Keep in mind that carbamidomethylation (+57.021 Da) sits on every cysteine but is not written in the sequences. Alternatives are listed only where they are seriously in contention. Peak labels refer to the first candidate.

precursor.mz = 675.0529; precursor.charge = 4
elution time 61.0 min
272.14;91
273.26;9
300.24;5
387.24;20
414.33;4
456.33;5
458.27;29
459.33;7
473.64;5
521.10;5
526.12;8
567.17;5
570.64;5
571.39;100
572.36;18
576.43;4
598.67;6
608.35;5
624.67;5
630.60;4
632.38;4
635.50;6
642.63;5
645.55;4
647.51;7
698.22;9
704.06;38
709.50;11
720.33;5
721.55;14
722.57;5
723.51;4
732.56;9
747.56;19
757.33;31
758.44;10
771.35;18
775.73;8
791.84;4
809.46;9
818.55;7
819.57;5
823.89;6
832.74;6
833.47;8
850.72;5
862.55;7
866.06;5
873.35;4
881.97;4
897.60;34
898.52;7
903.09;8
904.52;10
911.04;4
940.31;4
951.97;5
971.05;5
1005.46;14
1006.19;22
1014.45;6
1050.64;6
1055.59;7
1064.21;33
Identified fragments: 272.14 y2, 387.24 y3, 458.27 y4, 571.39 y5, 757.33 y7, 904.52 y8, 732.56 b12^2, 897.60 b15^2, 971.05 b16^2, 1014.45 b17^2, 1064.21 b18^2, 747.56 b19^3, 771.35 b20^3, 809.46 b21^3, 1005.46 b17-H2O^2, 459.33 y4 M+1, 572.36 y5 M+1, 758.44 y7 M+1
Hits:
1. HNNDSQHIWESDSNEFSVIADPR 99%
Modifications: none
Theoretical neutral mass: 2696.1851 Da
Mass error: -1.0 ppm
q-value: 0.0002
Stretches of unproven order: H1-D12, S13-E15, P22-R23

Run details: This sample is of Ovis aries origin. Recorded for this sample: strain: Ile-de-France; material: granulosa cells from preovulatory follicles; fraction: gel band 1. Digestion of the proteins employed trypsin. For these measurements the instrument was LTQ Orbitrap Velos. Fragment m/z values are accurate only to about 0.5.